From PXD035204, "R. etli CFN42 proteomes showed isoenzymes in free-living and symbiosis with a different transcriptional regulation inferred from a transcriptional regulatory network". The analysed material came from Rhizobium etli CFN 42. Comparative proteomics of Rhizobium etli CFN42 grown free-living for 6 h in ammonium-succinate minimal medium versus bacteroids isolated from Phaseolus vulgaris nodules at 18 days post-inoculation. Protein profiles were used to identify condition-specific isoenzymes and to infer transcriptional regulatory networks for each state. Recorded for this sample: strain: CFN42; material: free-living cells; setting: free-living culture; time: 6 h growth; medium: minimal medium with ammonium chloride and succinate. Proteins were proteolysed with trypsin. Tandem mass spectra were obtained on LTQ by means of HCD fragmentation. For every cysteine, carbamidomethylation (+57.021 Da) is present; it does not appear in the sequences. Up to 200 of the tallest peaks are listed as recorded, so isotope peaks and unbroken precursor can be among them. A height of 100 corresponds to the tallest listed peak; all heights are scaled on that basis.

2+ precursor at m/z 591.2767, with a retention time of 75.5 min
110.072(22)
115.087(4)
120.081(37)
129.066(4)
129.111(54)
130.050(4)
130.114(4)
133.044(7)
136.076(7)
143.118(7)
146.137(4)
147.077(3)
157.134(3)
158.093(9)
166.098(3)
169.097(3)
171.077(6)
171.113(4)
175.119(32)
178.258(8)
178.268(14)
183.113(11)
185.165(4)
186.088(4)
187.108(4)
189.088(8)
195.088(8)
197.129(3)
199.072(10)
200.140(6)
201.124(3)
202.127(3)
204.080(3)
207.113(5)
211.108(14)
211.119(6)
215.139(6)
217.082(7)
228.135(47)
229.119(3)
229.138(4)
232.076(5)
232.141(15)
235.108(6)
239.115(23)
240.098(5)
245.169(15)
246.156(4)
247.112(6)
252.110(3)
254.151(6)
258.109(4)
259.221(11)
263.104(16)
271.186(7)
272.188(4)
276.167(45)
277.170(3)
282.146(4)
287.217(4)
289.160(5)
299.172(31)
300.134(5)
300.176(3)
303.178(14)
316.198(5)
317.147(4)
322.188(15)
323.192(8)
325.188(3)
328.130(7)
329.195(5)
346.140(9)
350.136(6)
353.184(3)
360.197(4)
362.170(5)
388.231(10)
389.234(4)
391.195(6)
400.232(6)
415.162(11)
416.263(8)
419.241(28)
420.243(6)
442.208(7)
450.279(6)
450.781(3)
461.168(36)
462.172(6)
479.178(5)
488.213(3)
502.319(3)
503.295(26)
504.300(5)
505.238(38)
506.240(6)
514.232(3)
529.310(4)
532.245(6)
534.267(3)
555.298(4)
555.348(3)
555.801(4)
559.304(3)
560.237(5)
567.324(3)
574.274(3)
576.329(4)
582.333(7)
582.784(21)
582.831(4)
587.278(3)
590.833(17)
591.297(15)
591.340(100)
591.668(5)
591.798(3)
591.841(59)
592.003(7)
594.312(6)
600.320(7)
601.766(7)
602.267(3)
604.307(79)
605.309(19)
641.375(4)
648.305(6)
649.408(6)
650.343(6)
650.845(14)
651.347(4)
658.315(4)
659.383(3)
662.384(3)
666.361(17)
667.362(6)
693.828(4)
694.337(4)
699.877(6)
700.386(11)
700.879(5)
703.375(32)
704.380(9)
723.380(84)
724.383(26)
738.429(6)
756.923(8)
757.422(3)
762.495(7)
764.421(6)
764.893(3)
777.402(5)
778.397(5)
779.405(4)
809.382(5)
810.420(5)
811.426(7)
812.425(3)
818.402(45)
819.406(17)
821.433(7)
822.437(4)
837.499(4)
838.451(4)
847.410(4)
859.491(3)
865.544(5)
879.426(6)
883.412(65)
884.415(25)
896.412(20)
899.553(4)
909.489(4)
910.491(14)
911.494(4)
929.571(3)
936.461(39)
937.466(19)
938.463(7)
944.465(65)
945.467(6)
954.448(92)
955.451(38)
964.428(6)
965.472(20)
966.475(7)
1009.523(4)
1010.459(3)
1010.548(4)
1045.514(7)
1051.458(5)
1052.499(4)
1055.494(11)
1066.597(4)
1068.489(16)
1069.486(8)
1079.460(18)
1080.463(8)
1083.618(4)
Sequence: ESFDVVNDTR
Reliability: 0.99
Modifications: none | Share of listed intensity explained: 22% | Backbone bonds with an ion: 9 of 9 | Source protein: DNA helicase protein (RHE_PF00102, Q2JZJ1) | Protein positions: 691-700 | Taxon: Rhizobium etli | Observed mass: 1180.539 Da
Marked peaks: 120.08 -> Imm-F, 158.09 -> y1-NH3, 175.12 -> y1, 189.09 -> a2, 199.07 -> b2-H2O, 217.08 -> b2, 276.17 -> y2, 277.17 -> y2 iso1, 346.14 -> b3-H2O, 350.14 -> int. SFD, 362.17 -> int. FDV, 391.20 -> y3, 461.17 -> b4-H2O, 462.17 -> b4-H2O iso1, 479.18 -> b4, 488.21 -> y4-NH3, 505.24 -> y4, 506.24 -> y4 iso1, 560.24 -> b5-H2O, 587.28 -> y5-NH3, 604.31 -> y5, 605.31 -> y5 iso1, 703.38 -> y6, 704.38 -> y6 iso1, 818.40 -> y7, 819.41 -> y7 iso1, 965.47 -> y8, 966.48 -> y8 iso1, 1052.50 -> y9
Likely interfering peptide: LNACGYSLGAR, 2+, precursor 591.29. Ions: 228.14 -> b2, 246.16 -> y2, 299.17 -> b3, 303.18 -> y3, 416.26 -> y4, 503.30 -> y5, 666.36 -> y6, 723.38 -> y7, 883.41 -> y8, 954.45 -> y9, 1068.49 -> y10